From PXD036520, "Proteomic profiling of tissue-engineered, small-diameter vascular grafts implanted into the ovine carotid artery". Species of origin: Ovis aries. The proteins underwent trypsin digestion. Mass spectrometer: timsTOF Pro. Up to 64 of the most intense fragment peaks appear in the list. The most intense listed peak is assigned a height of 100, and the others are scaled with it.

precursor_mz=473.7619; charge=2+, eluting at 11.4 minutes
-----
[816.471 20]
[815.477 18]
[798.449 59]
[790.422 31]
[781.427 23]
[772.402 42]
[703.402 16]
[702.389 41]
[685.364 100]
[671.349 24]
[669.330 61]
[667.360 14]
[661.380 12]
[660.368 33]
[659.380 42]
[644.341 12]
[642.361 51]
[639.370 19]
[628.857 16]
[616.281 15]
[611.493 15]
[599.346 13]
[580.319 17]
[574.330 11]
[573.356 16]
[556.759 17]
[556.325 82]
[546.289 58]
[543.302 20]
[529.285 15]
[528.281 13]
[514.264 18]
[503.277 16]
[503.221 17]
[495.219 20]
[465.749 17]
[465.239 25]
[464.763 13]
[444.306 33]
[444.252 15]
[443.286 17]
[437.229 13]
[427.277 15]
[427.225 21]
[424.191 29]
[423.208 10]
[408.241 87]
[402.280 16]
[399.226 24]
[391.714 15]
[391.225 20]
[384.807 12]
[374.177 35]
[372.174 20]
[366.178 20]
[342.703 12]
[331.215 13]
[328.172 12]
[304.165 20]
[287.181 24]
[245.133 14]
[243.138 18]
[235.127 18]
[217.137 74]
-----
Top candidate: MLEEIRR [99%]
Calculated monoisotopic mass: 945.5066 Da; Share of listed intensity explained: 43%; Backbone bonds with an ion: 6 of 6; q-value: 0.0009
Fragment ions:
mz,ion
217.137,a2
245.133,b2
287.181,y4^2+
331.215,y2
374.177,b3
408.241,y6^2+
427.277,y3-17
444.306,y3
464.763,p-18^2+
465.239,p-17^2+
503.221,b4
528.281,EEIR internal
556.325,y4-17
573.356,y4
685.364,y5-17
702.389,y5
772.402,b6
798.449,y6-17
815.477,y6